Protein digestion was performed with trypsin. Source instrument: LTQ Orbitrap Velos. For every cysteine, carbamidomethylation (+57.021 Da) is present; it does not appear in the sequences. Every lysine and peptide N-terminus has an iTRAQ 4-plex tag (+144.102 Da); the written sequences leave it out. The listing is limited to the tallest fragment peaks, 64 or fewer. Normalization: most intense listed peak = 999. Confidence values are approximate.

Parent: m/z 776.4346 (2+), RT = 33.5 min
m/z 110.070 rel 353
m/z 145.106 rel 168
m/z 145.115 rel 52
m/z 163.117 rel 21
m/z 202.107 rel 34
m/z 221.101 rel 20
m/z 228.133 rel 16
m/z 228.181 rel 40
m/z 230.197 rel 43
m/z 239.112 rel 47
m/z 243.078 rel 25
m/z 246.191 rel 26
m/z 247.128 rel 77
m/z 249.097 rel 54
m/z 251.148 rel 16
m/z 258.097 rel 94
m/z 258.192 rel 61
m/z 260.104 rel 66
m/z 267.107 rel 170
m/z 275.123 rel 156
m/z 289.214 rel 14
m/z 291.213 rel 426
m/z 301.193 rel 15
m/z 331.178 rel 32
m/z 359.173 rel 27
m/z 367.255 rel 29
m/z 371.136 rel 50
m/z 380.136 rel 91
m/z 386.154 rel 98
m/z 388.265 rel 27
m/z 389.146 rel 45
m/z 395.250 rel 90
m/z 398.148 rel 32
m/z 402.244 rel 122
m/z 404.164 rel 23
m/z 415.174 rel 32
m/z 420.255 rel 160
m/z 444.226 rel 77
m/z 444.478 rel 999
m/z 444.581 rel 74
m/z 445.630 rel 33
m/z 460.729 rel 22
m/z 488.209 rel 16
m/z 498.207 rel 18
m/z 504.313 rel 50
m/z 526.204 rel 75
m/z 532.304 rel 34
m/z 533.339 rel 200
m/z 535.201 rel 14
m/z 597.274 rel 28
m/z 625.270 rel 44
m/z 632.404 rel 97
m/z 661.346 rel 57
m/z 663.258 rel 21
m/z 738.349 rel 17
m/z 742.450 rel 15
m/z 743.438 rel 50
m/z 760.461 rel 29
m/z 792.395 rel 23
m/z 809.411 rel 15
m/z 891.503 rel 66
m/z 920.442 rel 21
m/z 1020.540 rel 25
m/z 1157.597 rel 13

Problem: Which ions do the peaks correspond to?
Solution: y1 at 291.213, y2 at 420.255, y3 at 533.339, y4 at 632.404, y5 at 760.461, y6 at 891.503, y7 at 1020.540, y8 at 1157.597, b1 at 258.192, b2 at 395.250, b3 at 532.304, b4 at 661.346, b5 at 792.395, b6 at 920.442, b6++ at 460.729, y2-H2O at 402.244, y5-H2O at 742.450, y5-NH3 at 743.438, a1 at 230.197, a2 at 367.255, a3 at 504.313, int. MQV at 359.173, int. EMQ-H2O at 371.136, int. HEM-H2O at 380.136, int. HHE-H2O at 386.154, int. EMQ at 389.146, int. HEM at 398.148, int. HHE at 404.164, int. EMQV at 488.209, int. HEMQ at 526.204, int. HHEM at 535.201, imm(H) at 110.070, cleaved tag at 145.106

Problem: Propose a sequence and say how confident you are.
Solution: IHHEMQVLEK (0.99)